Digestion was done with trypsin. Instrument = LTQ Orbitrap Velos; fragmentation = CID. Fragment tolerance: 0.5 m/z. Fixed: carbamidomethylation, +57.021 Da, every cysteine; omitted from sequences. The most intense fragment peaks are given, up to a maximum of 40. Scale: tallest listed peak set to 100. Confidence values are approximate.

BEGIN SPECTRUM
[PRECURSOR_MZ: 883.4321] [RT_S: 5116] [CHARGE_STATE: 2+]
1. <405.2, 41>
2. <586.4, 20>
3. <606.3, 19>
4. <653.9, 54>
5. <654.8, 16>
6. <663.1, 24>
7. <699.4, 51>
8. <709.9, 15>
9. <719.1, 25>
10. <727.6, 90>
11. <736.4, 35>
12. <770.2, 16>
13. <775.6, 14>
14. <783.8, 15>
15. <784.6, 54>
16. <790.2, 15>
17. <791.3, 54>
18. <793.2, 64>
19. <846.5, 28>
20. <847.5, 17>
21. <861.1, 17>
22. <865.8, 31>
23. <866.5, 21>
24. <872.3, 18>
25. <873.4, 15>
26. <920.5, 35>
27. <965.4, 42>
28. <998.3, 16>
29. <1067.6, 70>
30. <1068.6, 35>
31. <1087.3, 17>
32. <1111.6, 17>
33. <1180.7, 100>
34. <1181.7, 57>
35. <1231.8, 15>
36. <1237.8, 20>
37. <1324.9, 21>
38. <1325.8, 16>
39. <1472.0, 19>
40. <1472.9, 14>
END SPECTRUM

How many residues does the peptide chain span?
15 residues in total.

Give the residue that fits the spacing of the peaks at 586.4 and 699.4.
They sit 113.0 apart, and that matches leucine or isoleucine (L/I) (residue mass 113.1).

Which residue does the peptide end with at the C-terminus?
Y, that is, tyrosine.

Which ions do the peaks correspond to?
586.4 (y5), 606.3 (b5), 663.1 (b12²⁺), 699.4 (y6), 793.2 (b14²⁺), 846.5 (y7), 847.5 (y7 13C), 920.5 (b8), 1067.6 (b9), 1068.6 (b9 13C), 1180.7 (b10), 1181.7 (b10 13C), 1231.8 (y11), 1237.8 (b11), 1324.9 (b12), 1325.8 (b12 13C)

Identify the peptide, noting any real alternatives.
NYQEAKDAFLGSFLY
ID confidence: 99%